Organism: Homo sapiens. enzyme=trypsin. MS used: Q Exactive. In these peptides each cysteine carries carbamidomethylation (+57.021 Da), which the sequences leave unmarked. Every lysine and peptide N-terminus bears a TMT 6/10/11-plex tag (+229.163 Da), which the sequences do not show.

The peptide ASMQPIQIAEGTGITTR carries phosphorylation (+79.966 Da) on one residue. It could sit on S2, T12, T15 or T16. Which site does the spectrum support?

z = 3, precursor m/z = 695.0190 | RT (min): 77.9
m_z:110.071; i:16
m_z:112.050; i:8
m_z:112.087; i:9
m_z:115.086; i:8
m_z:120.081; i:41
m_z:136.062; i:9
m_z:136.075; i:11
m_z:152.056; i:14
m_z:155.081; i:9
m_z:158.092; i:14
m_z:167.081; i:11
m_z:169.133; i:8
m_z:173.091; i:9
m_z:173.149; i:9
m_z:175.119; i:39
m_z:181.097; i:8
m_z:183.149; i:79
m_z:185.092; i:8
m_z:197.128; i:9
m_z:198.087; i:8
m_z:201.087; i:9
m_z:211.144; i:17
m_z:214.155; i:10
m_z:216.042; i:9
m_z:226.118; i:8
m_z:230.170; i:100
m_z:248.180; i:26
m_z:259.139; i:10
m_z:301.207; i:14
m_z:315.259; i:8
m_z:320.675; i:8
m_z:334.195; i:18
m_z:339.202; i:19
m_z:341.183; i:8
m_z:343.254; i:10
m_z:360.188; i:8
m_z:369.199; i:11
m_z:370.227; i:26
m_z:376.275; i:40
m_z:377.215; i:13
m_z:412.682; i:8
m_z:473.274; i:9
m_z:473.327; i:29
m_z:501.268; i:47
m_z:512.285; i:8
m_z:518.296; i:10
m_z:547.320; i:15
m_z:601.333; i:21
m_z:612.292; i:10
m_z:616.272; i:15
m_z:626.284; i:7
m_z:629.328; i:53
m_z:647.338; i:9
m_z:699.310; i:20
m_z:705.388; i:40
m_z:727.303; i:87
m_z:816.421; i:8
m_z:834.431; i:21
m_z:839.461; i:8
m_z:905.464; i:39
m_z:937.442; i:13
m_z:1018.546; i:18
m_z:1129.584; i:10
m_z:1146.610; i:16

S2 fits y7 at 705.388, b4 at 727.303 and y9 at 905.464; the alternative, T12, fails to. Fits S2, not T15: y7 at 705.388, b4 at 727.303 and y9 at 905.464. It is S2, and not T16, that fits y7 at 705.388, b4 at 727.303 and y9 at 905.464. It sits on S2: AS[Phospho]MQPIQIAEGTGITTR.

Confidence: high, 99%
Explained peaks:
ion	m/z
Imm-R-17	112.09
y1-17	158.09
internal AE-28	173.09
y1	175.12
internal PI-28	183.15
internal AE	201.09
internal PI	211.14
internal QP	226.12
whole tag	230.17
y2-17	259.14
b1	301.21
internal QPI	339.20
y3-17	360.19
b2-98	370.23
y3	377.22
y4-17	473.27
b3-98	501.27
y5	547.32
b4-98	629.33
a4	699.31
y7	705.39
b4	727.30
y8-18	816.42
y8	834.43
b6-98	839.46
y9	905.46
b6	937.44
y10	1018.55
y11-17	1129.58
y11	1146.61